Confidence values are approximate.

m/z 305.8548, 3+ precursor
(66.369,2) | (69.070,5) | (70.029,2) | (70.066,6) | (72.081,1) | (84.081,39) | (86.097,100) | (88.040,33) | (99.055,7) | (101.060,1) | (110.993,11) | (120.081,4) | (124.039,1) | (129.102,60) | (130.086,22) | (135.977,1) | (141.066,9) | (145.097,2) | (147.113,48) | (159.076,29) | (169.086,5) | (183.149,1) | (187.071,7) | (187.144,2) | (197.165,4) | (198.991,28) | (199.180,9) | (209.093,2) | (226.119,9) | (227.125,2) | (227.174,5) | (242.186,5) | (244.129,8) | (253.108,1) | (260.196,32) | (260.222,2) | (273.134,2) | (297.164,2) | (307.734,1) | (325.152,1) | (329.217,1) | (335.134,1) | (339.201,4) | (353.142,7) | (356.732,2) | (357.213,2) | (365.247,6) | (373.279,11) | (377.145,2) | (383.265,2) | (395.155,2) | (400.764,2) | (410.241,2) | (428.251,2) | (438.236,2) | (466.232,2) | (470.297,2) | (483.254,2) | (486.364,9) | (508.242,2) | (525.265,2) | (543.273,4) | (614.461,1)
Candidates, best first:
1. DADKLIIK, 99%
Elemental formula: C41H74N10O13
Calculated mass: 914.5437 Da
Cleavages seen: 7 of 7
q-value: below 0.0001
Source protein: Isoleucine--tRNA ligase, cytoplasmic (ILS1, P09436)
Measured neutral mass: 914.543 Da
Order not shown by the fragments: none
Fragment ions:
84.081: immonium K-NH3
86.097: immonium L/I
88.040: a1
129.102: y1-H2O
130.086: y1-NH3
147.113: y1
159.076: a2
187.071: b2
187.144: y3 2+
199.180: internal-LI-CO
227.174: internal-LI
242.186: y2-H2O
244.129: internal-DK
260.196: y2
307.734: y5 2+
356.732: y6-NH3 2+
357.213: internal-DKL
365.247: y6 2+
373.279: y3
400.764: y7 2+
428.251: internal-ADKL
470.297: internal-DKLI
486.364: y4
525.265: b5-H2O
543.273: b5
614.461: y5

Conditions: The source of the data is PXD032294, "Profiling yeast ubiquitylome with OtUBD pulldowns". The sample was prepared from Saccharomyces cerevisiae. Conditions of this sample: material: whole cell lysate, affinity pulldown eluate; medium: YPD; time: mid-exponential phase. The protein sample was treated with trypsin for digestion. These spectra were measured on Q Exactive.